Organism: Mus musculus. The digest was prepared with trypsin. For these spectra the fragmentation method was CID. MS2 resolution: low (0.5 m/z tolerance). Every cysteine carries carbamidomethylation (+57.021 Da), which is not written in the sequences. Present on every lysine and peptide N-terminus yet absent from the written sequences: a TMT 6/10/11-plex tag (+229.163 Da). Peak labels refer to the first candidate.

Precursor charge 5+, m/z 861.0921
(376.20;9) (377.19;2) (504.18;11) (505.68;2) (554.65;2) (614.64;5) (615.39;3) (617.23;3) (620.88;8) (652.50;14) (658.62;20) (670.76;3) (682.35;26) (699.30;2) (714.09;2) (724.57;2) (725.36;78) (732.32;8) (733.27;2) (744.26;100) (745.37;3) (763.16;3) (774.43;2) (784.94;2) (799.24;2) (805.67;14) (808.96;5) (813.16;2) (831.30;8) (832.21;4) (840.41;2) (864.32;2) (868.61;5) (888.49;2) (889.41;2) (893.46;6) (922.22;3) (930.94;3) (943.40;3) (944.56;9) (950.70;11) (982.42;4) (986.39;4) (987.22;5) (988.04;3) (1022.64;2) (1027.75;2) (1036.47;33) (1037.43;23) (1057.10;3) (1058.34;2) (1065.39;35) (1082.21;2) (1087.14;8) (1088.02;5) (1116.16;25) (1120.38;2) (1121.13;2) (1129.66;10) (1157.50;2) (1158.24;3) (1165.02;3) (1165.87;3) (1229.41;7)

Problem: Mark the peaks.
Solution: 376.20 y1, 377.19 y1 iso1, 504.18 y2, 617.23 y3, 725.36 b2-18 or b16^3+, 732.32 y4, 733.27 y4 iso1, 744.26 b17^3+, 774.43 b10^2+, 805.67 b19^3+, 944.56 y6, 987.22 b14^2+, 1022.64 b15^2+, 1036.47 y18^2+, 1065.39 y19^2+, 1087.14 b16^2+, 1116.16 b17^2+, 1129.66 y8 or y20^2+, 1165.02 y21^2+

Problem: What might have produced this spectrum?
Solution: RKPVLPALTINPTIAEGPSPTSEGASEANLVDLQK, 99%

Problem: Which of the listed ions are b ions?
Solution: b10, b14, b15, b16, b17 and b19.

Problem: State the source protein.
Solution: Dual specificity mitogen-activated protein kinase kinase 2 (Map2k2, Q63932), residues 5 to 39.

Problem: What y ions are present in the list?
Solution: y1, y2, y3, y4, y6, y18, y19 and y21.